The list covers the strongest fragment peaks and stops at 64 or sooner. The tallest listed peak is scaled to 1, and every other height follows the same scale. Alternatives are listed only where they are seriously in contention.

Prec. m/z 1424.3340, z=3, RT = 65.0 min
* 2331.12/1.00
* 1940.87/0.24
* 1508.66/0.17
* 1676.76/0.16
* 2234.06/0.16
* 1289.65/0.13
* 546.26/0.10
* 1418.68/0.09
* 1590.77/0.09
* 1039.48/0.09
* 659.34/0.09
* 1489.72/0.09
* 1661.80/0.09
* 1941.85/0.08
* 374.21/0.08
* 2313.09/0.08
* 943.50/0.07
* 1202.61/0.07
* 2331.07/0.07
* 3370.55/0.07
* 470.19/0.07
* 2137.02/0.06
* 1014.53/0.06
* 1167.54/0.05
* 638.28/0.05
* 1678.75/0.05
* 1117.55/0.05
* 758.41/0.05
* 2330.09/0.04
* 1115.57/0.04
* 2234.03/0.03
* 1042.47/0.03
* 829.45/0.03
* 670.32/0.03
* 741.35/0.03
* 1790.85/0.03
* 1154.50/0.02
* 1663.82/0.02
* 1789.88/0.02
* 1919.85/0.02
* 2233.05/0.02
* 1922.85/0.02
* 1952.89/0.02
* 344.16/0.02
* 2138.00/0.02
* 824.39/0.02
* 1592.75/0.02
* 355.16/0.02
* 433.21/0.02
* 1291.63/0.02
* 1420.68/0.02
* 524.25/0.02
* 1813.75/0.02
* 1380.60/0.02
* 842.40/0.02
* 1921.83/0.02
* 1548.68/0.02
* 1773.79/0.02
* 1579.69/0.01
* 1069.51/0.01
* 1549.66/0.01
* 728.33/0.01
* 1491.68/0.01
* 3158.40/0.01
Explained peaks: 374.21 y3, 546.26 y5, 659.34 y6, 758.41 y7, 829.45 y8, 943.50 y9, 1014.53 y10, 1115.57 y11, 1202.61 y12, 1289.65 y13, 1418.68 y14, 1489.72 y15, 1590.77 y16, 1661.80 y17, 1789.88 y18, 2137.02 y21, 2234.06 y22, 1117.55 y22(2+), 2331.12 y23, 433.21 b4, 1940.87 b17, 1491.68 b27(2+), 2313.09 y23-18, 344.16 b3-18, 1922.85 b17-18, 355.16 int. PQE, 470.19 int. PQED, 638.28 int. PAPQED, 670.32 int. PPPSYQ
Best match: YTPAPQEDPDVHLDYAQPPPSYQATAESSTANAVLGDQAR 0.90
Mods: none
Monoisotopic mass: 4269.9727 Da
Precursor mass error: +1.8 ppm
Explained intensity: 69%
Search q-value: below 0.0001
From protein: Uncharacterized protein (SMACR_06003, A0A8S8ZD65)
Organism: Sordaria macrospora
Neutral mass: 4269.980 Da
Residues whose order the peaks leave open: Y1-A4, P5-Q17, P20-Y22, G36-D37, Q38-R40

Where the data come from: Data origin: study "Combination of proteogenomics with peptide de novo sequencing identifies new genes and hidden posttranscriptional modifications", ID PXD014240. The sample was sourced from Sordaria macrospora. Experimental condition: strain: R19027 (wild type); genotype: wild type; genome: PRJNA391581; material: mycelium; time: 7 days; medium: BMM liquid medium; method: trypsin digestion, pH 8. The peptides come from proteins digested with trypsin.